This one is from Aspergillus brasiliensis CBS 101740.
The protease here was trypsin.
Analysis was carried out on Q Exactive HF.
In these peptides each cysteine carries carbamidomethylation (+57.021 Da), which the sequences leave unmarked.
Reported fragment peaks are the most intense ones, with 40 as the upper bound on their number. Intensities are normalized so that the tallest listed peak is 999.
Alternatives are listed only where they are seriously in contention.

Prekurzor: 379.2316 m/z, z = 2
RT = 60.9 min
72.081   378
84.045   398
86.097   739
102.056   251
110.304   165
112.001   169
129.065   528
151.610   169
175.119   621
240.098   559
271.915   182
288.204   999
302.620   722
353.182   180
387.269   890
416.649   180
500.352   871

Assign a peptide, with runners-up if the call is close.
GAEIIVR
Conf.: 95%

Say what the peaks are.
72.081 immonium V | 84.045 immonium E-H2O | 86.097 immonium L/I | 102.056 immonium E | 129.065 b2+ | 175.119 y1+ | 240.098 b3-H2O+ | 353.182 b4-H2O+ | 387.269 y3+ | 500.352 y4+

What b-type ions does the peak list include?
b2.

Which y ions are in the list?
y1, y3 and y4.